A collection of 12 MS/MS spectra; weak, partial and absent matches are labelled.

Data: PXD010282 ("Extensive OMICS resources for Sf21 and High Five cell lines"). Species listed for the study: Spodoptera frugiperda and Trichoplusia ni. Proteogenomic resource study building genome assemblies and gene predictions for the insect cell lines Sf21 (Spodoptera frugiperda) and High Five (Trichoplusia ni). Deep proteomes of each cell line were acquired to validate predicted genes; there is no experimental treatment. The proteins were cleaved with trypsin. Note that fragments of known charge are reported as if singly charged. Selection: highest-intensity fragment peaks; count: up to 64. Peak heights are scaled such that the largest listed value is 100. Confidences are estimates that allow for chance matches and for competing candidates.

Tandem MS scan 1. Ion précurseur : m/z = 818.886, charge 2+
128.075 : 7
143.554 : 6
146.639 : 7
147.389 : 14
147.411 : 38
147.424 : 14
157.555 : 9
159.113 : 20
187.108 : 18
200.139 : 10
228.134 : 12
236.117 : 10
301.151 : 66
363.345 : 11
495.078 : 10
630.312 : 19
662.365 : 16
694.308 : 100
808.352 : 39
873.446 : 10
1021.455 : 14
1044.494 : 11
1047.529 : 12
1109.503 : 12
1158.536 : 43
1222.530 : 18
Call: SVNLNSNVNPSSEM[+15.9949]K at M+1 [strong, 85%]
From protein: Dual specificity protein kinase Ttk (LOC113494617, A0A7E5VKL5) | Neutral mass: 1635.757 Da (M+1 peak) | Stretches of unproven order: S1-V2, N5-S6, N7-V8, P10-K15
Fragment annotation: 159.113 (a2); 187.108 (b2); 200.139 (internal NL-CO); 228.134 (internal NL); 301.151 (b3); 630.312 (y6-CH4SO); 694.308 (y6); 808.352 (y7); 1021.455 (y9); 1044.494 (y10-CH4SO); 1158.536 (y11-CH4SO); 1222.530 (y11)

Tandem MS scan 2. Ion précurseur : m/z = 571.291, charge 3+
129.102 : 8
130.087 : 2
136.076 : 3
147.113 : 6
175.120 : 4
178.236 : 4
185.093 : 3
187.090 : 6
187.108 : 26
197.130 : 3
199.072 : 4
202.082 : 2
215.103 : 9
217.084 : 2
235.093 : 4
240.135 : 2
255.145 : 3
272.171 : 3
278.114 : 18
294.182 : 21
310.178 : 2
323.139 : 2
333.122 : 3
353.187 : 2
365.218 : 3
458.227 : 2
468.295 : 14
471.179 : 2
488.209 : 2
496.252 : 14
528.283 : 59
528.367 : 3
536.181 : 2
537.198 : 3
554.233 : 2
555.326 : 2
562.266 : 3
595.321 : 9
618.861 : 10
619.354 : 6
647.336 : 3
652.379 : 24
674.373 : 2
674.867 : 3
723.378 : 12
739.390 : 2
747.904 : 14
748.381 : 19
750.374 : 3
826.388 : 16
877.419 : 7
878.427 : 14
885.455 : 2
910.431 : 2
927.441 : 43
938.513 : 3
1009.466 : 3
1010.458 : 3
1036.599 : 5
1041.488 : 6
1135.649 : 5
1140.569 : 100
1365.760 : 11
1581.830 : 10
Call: ESEETVRVEPSPVPR at M+1 [strong, 90%]
From protein: Homeobox protein cut-like (LOC113503083, A0A7E5WK19) | Neutral mass: 1710.851 Da (M+1 peak) | Stretches of unproven order: R7-E9, P12-V13
Fragment annotation: 175.120 (y1); 199.072 (b2-H2O); 217.084 (b2); 255.145 (y2-NH3); 272.171 (y2); 294.182 (internal PVP); 468.295 (y4); 555.326 (y5); 618.861 (y11^2+); 652.379 (y6); 674.373 (y12-H2O^2+); 674.867 (y12-NH3^2+); 739.390 (y13-NH3^2+); 747.904 (y13^2+); 1036.599 (y9); 1041.488 (b9-H2O); 1135.649 (y10); 1365.760 (y12); 1581.830 (y14)

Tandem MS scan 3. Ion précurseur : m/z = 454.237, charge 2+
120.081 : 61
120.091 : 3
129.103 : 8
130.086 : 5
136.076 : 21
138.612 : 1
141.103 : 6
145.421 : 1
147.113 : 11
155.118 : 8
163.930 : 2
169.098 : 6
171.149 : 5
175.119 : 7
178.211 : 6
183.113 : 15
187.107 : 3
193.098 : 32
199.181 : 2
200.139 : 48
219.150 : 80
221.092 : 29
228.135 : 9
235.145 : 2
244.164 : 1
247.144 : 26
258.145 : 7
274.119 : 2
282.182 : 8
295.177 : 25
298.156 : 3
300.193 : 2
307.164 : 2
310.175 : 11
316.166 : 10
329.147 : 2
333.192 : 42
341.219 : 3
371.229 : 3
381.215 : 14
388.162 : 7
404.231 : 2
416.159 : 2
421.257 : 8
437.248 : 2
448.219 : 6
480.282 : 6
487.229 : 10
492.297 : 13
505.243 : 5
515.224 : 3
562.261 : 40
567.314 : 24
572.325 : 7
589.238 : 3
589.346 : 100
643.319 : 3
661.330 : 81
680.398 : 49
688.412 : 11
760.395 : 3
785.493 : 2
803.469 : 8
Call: FVVGGN[+0.9840]WK [very strong, 99%]
Neutral mass: 906.459 Da | Stretches of unproven order: none
Fragment annotation: 120.081 (F immonium); 129.103 (y1-H2O); 130.086 (y1-NH3); 147.113 (y1); 219.150 (a2); 247.144 (b2); 316.166 (y2-NH3); 329.147 (internal VGGN[+0.9840]); 333.192 (y2); 416.159 (internal GGN[+0.9840]W); 448.219 (y3); 487.229 (y4-H2O); 505.243 (y4); 562.261 (y5); 661.330 (y6); 760.395 (y7)

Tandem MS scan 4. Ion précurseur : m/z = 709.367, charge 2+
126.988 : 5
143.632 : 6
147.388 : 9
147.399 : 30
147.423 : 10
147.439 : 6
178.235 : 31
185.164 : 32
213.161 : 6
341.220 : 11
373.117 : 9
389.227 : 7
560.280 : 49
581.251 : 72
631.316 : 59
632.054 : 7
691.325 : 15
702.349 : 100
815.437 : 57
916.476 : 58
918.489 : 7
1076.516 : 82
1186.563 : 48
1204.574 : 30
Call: LVQC[+57.0215]TLAAGEAGAR at M+1 [very strong, 99%]
Neutral mass: 1416.719 Da (M+1 peak) | Stretches of unproven order: L1-V2, G9-R14
Fragment annotation: 185.164 (a2); 213.161 (b2); 341.220 (b3); 560.280 (y6); 631.316 (y7); 702.349 (y8); 815.437 (y9); 916.476 (y10); 1076.516 (y11); 1186.563 (y12-H2O); 1204.574 (y12)

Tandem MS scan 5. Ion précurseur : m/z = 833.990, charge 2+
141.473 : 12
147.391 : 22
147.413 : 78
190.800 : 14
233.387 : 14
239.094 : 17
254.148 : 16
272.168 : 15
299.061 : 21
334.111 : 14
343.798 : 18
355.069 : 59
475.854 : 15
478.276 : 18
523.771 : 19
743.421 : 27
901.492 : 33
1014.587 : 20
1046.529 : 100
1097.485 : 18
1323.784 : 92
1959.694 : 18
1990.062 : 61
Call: VTAAPVLLGTPPAPPHK at M+1 [strong, 90%]
From protein: Inositol hexakisphosphate and diphosphoinositol-pentakisphosphate kinase (LOC113491732, A0A7E5V8R7) | Neutral mass: 1665.965 Da (M+1 peak) | Stretches of unproven order: V1-A4, P5-L8, G9-T10, P11-A13, P14-K17
Fragment annotation: 254.148 (b3-H2O); 478.276 (y4); 743.421 (y7); 901.492 (y9); 1323.784 (y13)

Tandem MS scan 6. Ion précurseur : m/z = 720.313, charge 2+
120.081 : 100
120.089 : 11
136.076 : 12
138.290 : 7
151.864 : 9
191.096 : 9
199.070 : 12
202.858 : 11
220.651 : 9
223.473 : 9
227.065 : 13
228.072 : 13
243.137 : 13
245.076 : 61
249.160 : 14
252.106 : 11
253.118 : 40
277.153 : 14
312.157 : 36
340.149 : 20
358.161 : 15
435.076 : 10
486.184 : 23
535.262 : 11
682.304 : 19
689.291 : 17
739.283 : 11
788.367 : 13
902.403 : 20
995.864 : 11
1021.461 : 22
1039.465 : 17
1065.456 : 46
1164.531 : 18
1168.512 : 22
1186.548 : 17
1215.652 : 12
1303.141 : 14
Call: EDIETLHNSM[+15.9949]FS at M+1 [moderate, 80%]
Neutral mass: 1438.611 Da (M+1 peak)
Fragment annotation: 120.081 (F immonium); 227.065 (b2-H2O); 245.076 (b2); 253.118 (y2); 340.149 (b3-H2O); 358.161 (b3); 1021.461 (b9-H2O); 1039.465 (b9); 1168.512 (b10-H2O)

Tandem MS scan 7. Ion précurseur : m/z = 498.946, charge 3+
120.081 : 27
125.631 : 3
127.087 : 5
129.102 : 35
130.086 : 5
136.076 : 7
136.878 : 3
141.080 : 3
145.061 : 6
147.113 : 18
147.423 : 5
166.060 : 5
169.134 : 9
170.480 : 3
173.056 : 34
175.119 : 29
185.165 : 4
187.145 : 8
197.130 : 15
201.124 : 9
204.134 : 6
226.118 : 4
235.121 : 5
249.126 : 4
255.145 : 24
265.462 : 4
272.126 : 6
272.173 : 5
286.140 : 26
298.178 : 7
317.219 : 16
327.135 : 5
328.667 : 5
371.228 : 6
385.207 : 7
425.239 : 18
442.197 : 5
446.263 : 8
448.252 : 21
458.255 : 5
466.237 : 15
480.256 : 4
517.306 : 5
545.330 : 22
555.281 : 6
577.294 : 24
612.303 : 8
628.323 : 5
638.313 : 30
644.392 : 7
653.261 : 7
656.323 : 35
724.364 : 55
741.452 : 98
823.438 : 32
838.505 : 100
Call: DDKPVTPPVVEIGK at M+1 [very strong, 99%]
From protein: S phase cyclin A-associated protein in the endoplasmic reticulum (LOC113499727, A0A7E5W649) | Neutral mass: 1493.816 Da (M+1 peak) | Stretches of unproven order: D1-V5
Fragment annotation: 129.102 (y1-H2O); 130.086 (y1-NH3); 147.113 (y1); 169.134 (internal PV-CO); 197.130 (internal PV); 201.124 (internal VT); 204.134 (y2); 298.178 (internal PVT); 317.219 (y3); 328.667 (b6^2+); 371.228 (y7^2+); 425.239 (internal PVVE); 446.263 (y4); 545.330 (y5); 555.281 (b5); 638.313 (b6-H2O); 644.392 (y6); 656.323 (b6); 741.452 (y7); 838.505 (y8)

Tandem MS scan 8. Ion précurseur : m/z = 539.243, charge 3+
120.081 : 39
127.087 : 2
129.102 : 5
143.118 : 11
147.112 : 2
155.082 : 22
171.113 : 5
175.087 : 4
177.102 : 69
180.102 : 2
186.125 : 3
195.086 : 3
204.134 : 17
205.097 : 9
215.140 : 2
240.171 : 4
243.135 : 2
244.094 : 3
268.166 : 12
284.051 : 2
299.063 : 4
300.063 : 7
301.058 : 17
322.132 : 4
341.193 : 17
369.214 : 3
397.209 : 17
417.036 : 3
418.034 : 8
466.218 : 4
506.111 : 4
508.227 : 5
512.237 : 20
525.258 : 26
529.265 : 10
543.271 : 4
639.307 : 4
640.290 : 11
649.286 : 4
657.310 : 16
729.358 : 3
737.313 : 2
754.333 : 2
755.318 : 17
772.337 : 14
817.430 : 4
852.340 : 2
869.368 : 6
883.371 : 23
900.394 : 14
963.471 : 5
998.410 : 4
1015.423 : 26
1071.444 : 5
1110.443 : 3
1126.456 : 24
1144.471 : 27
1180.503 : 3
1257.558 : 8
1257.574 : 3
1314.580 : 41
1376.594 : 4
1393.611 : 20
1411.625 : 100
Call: GFPGIEDQDNW[+15.9949]HGK [strong, 90%]
From protein: transketolase (LOC113499721, A0A7E5W6G7) | Neutral mass: 1614.707 Da | Stretches of unproven order: G1-F2
Fragment annotation: 120.081 (F immonium); 127.087 (internal PG-CO); 129.102 (y1-H2O); 143.118 (internal GI-CO); 147.112 (y1); 155.082 (internal PG); 171.113 (internal GI); 177.102 (a2); 186.125 (y2-H2O); 195.086 (internal HG); 204.134 (y2); 205.097 (b2); 215.140 (internal IE-CO); 243.135 (internal IE); 244.094 (internal DQ); 268.166 (internal PGI); 341.193 (y3); 397.209 (internal PGIE); 512.237 (internal PGIED); 525.258 (y4-H2O); 543.271 (y4); 640.290 (y5-NH3); 657.310 (y5); 754.333 (y6-H2O); 755.318 (y6-NH3); 772.337 (y6); 883.371 (y7-NH3); 900.394 (y7); 1015.423 (y8); 1126.456 (y9-H2O); 1144.471 (y9); 1257.558 (y10); 1314.580 (y11); 1393.611 (y12-H2O); 1411.625 (y12)

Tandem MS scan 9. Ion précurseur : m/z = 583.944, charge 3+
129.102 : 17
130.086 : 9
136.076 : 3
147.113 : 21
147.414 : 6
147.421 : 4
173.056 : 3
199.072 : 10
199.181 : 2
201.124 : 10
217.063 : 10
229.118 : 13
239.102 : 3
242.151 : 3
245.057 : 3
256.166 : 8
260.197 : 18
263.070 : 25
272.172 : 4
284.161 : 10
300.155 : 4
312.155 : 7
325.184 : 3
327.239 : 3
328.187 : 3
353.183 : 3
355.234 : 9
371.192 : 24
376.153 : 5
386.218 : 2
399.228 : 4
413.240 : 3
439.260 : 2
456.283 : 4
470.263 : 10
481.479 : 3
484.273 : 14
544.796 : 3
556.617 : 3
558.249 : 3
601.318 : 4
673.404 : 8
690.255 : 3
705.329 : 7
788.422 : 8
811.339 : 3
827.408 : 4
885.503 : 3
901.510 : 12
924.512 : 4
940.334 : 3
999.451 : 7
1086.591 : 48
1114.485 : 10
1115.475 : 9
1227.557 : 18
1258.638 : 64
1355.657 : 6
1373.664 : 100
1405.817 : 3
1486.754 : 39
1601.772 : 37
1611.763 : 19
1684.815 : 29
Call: M[+15.9949]DLN[+0.9840]GDGQIDRQELK at M+1 [strong, 90%]
From protein: Reticulocalbin-3 (LOC113501104, A0A7E5WB83) | Neutral mass: 1748.810 Da (M+1 peak) | Stretches of unproven order: G7-Q8, R11-E13
Fragment annotation: 129.102 (y1-H2O); 130.086 (y1-NH3); 147.113 (y1); 173.056 (internal N[+0.9840]G); 199.072 (b2-CH4SO); 201.124 (internal DL-CO); 229.118 (internal DL); 242.151 (internal QI); 245.057 (b2-H2O); 260.197 (y2); 263.070 (b2); 312.155 (b3-CH4SO); 353.183 (internal QEL-H2O); 371.192 (internal QEL); 376.153 (b3); 601.318 (y10^2+); 673.404 (y5); 788.422 (y6); 901.510 (y7); 1086.591 (y9); 1258.638 (y11); 1355.657 (y12-H2O); 1373.664 (y12); 1486.754 (y13); 1601.772 (y14)

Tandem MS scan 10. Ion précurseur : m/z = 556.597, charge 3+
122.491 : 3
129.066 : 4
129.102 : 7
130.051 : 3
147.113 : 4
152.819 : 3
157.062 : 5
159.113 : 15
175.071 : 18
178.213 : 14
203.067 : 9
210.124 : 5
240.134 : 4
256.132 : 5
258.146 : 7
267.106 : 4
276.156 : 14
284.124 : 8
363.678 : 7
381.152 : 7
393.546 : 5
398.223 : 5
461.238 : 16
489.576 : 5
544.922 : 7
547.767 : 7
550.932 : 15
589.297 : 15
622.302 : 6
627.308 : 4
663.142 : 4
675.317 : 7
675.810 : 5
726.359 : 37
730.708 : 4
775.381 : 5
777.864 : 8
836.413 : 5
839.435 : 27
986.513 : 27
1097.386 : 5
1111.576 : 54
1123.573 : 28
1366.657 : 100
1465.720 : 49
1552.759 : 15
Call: N[+0.9840]SVNEHFIHQGQEK [strong, 90%]
From protein: Metal transporter CNNM4-like (LOC113505583, A0A7E5WVI5) | Neutral mass: 1666.769 Da | Stretches of unproven order: N4-E5, G11-Q12
Fragment annotation: 129.102 (y1-H2O); 147.113 (y1); 175.071 (a2); 203.067 (b2); 258.146 (y2-H2O); 276.156 (y2); 284.124 (b3-H2O); 363.678 (y6^2+); 381.152 (internal NEH); 398.223 (internal HFI); 461.238 (y4); 550.932 (p-NH3^3+); 589.297 (y5); 675.317 (y11-NH3^2+); 726.359 (y6); 839.435 (y7); 986.513 (y8); 1123.573 (y9); 1366.657 (y11); 1465.720 (y12); 1552.759 (y13)

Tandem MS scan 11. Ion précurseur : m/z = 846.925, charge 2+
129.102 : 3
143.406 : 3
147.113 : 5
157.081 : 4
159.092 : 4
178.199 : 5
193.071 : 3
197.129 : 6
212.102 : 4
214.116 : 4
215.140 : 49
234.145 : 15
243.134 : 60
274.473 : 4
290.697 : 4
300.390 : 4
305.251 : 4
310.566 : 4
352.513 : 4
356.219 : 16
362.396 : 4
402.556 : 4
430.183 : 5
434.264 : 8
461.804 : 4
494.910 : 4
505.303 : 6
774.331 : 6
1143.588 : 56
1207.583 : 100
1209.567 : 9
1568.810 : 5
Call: EILEPNAM[+15.9949]C[+57.0215]LATVSK at M+1 [very strong, 98%]
Neutral mass: 1691.835 Da (M+1 peak) | Stretches of unproven order: E1-I2, P5-L10, T12-V13
Fragment annotation: 129.102 (y1-H2O); 147.113 (y1); 212.102 (internal PN); 215.140 (a2); 234.145 (y2); 243.134 (b2); 356.219 (b3); 434.264 (y4); 505.303 (y5); 1143.588 (y11-CH4SO); 1207.583 (y11)

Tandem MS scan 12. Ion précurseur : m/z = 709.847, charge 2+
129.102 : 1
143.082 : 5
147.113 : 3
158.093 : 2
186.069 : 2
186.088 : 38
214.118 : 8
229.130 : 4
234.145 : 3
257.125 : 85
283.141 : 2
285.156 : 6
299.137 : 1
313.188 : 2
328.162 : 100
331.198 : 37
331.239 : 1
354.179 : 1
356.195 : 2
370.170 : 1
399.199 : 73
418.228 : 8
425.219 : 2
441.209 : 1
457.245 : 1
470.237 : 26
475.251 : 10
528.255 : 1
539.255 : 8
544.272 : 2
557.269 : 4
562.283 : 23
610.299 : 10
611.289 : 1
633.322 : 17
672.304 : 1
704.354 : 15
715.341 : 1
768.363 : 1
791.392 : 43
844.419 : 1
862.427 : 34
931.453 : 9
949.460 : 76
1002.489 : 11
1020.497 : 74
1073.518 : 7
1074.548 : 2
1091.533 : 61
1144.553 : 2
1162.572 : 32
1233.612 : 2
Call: [+43.0058]-AAAAAASASAASGSPSK [strong, 90%]
From protein: Histone H1C-like (LOC113507344, A0A7E5X0Q8) | Neutral mass: 1417.679 Da | Stretches of unproven order: A1-A2
Fragment annotation: 129.102 (y1-H2O); 143.082 (internal AA); 147.113 (y1); 158.093 (a2); 186.088 (b2); 214.118 (internal AAA); 229.130 (a3); 234.145 (y2); 257.125 (b3); 285.156 (internal AAAA); 313.188 (y3-H2O); 328.162 (b4); 331.198 (y3); 399.199 (b5); 418.228 (y4); 457.245 (y5-H2O); 470.237 (b6); 475.251 (y5); 539.255 (b7-H2O); 544.272 (y6-H2O); 557.269 (b7); 562.283 (y6); 610.299 (b8-H2O); 633.322 (y7); 704.354 (y8); 715.341 (b9); 768.363 (b10-H2O); 791.392 (y9); 844.419 (y10-H2O); 862.427 (y10); 931.453 (y11-H2O); 949.460 (y11); 1002.489 (y12-H2O); 1020.497 (y12); 1073.518 (y13-H2O); 1091.533 (y13); 1144.553 (y14-H2O); 1162.572 (y14); 1233.612 (y15)